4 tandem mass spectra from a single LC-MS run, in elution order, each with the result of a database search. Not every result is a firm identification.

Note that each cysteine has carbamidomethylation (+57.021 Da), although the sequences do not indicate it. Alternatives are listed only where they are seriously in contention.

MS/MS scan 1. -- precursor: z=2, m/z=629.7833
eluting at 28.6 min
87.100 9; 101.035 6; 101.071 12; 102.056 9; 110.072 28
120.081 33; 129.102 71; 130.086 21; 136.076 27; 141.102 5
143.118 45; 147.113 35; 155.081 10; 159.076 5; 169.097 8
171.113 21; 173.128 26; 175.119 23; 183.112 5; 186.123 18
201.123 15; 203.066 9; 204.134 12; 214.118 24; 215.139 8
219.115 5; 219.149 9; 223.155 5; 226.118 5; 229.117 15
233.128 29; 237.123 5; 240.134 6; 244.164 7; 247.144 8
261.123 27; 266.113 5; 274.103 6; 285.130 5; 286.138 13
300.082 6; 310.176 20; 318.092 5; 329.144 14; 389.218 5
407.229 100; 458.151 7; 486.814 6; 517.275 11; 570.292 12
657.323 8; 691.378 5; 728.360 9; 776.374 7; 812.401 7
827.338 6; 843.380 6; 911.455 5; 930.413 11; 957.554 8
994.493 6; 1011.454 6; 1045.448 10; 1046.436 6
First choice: [Carbamyl]-GIDSDASYPYK 0.99
Elemental formula: C55H79N13O21
Share of listed intensity explained: 45%
Protein's organism: Homo sapiens
Neutral mass: 1257.552 Da
Annotation:
m/z 101.035: b1+
m/z 129.102: y1-H2O+
m/z 130.086: y1-NH3+
m/z 136.076: immonium Y
m/z 147.113: y1+
m/z 186.123: a2+
m/z 214.118: b2+
m/z 274.103: internal SDA
m/z 300.082: internal DSD-H2O
m/z 310.176: y2+
m/z 318.092: internal DSD
m/z 329.144: b3+
m/z 389.218: y3-H2O+
m/z 407.229: y3+
m/z 570.292: y4+
m/z 657.323: y5+
m/z 728.360: y6+
m/z 843.380: y7+
m/z 930.413: y8+
m/z 1045.448: y9+

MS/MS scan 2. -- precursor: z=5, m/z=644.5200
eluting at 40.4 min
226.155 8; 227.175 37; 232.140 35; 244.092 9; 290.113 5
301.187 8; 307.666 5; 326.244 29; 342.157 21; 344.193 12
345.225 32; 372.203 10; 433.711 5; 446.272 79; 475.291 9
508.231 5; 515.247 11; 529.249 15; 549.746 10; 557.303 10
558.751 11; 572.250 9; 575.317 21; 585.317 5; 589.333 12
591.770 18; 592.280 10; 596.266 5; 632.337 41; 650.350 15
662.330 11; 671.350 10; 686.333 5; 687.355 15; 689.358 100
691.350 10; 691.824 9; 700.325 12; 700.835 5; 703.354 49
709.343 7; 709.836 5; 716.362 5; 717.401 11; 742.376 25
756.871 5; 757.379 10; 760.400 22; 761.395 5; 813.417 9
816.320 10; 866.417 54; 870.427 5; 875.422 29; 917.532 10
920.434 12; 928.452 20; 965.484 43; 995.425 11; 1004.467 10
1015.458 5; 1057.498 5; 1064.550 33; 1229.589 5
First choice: GHFTEEDKATITSLWGKVNVEDAGGETLGR selected as M+1 0.55 or GHFTEEDKATITSLWGKVN[Deamidated]VEDAGGETLGR 0.35
Deamidation and a 13C precursor both add about 1 Da.
Neutral mass: 3217.564 Da (M+1 peak)
Annotation for the leading candidate:
m/z 232.140: y2+
m/z 244.092: internal DAG
m/z 301.187: internal KAT
m/z 307.666: y6-H2O++
m/z 342.157: b3+
m/z 345.225: y3+
m/z 372.203: internal WGK
m/z 446.272: y4+
m/z 508.231: b9++
m/z 549.746: b10-H2O++
m/z 557.303: y5-H2O+
m/z 558.751: b10++
m/z 572.250: b5+
m/z 575.317: y5+
m/z 632.337: y6+
m/z 671.350: y7-H2O+
m/z 689.358: y7+
m/z 700.325: b13-H2O++
m/z 709.343: b13++
m/z 742.376: y8-H2O+
m/z 756.871: b14-H2O++
m/z 757.379: b14-H2O++ isotope
m/z 760.400: y8+
m/z 816.320: b7+
m/z 875.422: y9+
m/z 1004.467: y10+
m/z 1015.458: b9+
m/z 1229.589: b11+

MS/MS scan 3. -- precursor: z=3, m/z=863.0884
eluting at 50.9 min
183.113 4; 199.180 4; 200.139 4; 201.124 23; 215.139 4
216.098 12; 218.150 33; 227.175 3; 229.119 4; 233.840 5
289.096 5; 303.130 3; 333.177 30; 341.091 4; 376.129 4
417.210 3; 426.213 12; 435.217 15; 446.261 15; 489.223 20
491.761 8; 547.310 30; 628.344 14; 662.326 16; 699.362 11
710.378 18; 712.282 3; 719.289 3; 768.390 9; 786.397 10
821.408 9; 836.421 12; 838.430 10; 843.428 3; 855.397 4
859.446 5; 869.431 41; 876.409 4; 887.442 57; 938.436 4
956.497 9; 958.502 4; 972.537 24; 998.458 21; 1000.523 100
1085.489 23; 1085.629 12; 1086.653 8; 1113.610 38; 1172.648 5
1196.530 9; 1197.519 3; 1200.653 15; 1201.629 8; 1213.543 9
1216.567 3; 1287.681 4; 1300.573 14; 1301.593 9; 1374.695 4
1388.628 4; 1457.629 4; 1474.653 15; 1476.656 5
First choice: [Carbamyl]-GMTRPLSTLISSSQSCQYTLDAK 0.99
Elemental formula: C107H179N31O39S2
Share of listed intensity explained: 81%
Protein's organism: Homo sapiens
Neutral mass: 2586.243 Da
Annotation:
m/z 199.180: internal LI-CO
m/z 200.139: y2-H2O+
m/z 201.124: y2-NH3+
m/z 215.139: internal TL
m/z 216.098: internal SQ
m/z 218.150: y2+
m/z 227.175: internal LI
m/z 229.119: internal LD
m/z 289.096: internal CQ
m/z 303.130: internal SSQ
m/z 333.177: y3+
m/z 376.129: internal QSC
m/z 435.217: b8-H2O++
m/z 446.261: y4+
m/z 489.223: b4+
m/z 491.761: b9-H2O++
m/z 547.310: y5+
m/z 699.362: b6+
m/z 710.378: y6+
m/z 768.390: b7-H2O+
m/z 786.397: b7+
m/z 821.408: y7-NH3+
m/z 838.430: y7+
m/z 859.446: a8+
m/z 869.431: b8-H2O+
m/z 887.442: b8+
m/z 972.537: a9+
m/z 998.458: y8+
m/z 1000.523: b9+
m/z 1085.489: y9+
m/z 1113.610: b10+
m/z 1172.648: a11+
m/z 1196.530: y10-NH3+
m/z 1200.653: b11+
m/z 1213.543: y10+
m/z 1287.681: b12+
m/z 1300.573: y11+
m/z 1374.695: b13+
m/z 1457.629: y13-NH3+
m/z 1474.653: y13+

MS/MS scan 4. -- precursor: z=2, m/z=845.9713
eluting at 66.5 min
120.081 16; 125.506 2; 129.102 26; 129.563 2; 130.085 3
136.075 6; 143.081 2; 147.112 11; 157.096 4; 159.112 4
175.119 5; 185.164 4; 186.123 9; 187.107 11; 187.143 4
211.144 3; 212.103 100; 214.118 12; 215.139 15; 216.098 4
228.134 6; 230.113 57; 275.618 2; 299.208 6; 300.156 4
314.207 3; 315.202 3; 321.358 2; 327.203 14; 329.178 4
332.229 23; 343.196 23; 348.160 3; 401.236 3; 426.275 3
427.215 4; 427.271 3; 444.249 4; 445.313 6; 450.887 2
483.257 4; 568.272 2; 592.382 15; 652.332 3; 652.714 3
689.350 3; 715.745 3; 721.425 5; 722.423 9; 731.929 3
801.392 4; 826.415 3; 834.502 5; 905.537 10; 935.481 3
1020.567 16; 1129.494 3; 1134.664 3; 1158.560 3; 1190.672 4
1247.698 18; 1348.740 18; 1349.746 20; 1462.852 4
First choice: [Carbamyl]-SVLTGGLDALEFIGKK 0.99
Elemental formula: C76H127N19O24
Share of listed intensity explained: 77%
Protein's organism: Homo sapiens
Neutral mass: 1689.928 Da
Annotation:
m/z 120.081: immonium F
m/z 129.102: y1-H2O+
m/z 130.085: y1-NH3+
m/z 147.112: y1+
m/z 186.123: internal GK
m/z 187.143: internal LT-CO
m/z 212.103: b2-H2O+
m/z 215.139: internal LT
m/z 216.098: internal TGG
m/z 228.134: internal GGL
m/z 230.113: b2+
m/z 299.208: internal IGK
m/z 300.156: internal LDA
m/z 314.207: internal VLT
m/z 315.202: a3+
m/z 329.178: internal LTGG
m/z 332.229: y3+
m/z 343.196: b3+
m/z 444.249: b4+
m/z 445.313: y4+
m/z 483.257: b5-H2O+
m/z 592.382: y5+
m/z 721.425: y6+
m/z 722.423: y14-H2O++
m/z 834.502: y7+
m/z 905.537: y8+
m/z 1020.567: y9+
m/z 1190.672: y11+
m/z 1247.698: y12+
m/z 1348.740: y13+
m/z 1349.746: y13+ isotope

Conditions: Sample species: Homo sapiens. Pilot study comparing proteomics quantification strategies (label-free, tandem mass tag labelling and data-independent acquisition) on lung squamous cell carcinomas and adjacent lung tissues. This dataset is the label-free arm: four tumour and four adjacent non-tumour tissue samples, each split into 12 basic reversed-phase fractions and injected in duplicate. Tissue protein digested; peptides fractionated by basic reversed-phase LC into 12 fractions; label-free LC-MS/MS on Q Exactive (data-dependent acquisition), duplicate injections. The sample: material: lung tissue; clinical group: adjacent non-tumor lung; method: label-free LC-MS/MS, Q Exactive, basic reversed-phase fractionation; fraction: bRPLC fraction 01. The proteins were cleaved with trypsin. Peptide fragmentation: HCD.